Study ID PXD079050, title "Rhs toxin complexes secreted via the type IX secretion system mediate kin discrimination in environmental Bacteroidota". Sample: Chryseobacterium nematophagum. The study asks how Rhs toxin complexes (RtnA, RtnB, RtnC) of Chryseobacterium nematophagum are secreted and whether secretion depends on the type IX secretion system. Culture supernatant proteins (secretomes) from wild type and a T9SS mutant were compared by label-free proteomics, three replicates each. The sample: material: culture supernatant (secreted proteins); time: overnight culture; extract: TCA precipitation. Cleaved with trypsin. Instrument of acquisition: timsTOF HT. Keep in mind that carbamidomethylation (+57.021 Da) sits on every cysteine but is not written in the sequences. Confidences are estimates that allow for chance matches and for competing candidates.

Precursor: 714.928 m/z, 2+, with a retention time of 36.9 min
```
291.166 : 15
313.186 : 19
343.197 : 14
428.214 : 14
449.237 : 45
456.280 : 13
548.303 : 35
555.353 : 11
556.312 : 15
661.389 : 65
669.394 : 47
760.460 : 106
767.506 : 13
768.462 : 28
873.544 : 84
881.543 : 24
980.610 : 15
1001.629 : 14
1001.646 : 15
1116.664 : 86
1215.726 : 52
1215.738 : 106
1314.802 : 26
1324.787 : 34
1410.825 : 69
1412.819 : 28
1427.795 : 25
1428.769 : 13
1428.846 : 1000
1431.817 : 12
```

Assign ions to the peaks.
prec 1428.846, y(8) 760.460, y(11) 1116.664, y(9) 873.544, y(7) 661.389, y(12) 1215.726, b(6) 669.394, y(5) 449.237, y(6) 548.303, b(7) 768.462, y(13) 1314.802, b(8) 881.543, b(3) 313.186, b(9) 980.610, b(5) 556.312, y(3) 291.166, y(10) 1001.629, b(4) 428.214, int. VDK 343.197, int. VDKI 456.280

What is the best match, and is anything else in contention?
- NVVDKIVLVSASGK	0.99

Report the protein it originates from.
Isoleucine--tRNA ligase (ileS, A0A3M7TE46), residues 581 to 594.

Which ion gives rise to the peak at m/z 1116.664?
For m/z 1116.664, the assignment is y(11): the last 11 residues (DKIVLVSASGK), charge 1+.

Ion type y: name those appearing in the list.
y3, y5, y6, y7, y8, y9, y10, y11, y12 and y13.

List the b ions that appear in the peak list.
b3, b4, b5, b6, b7, b8 and b9.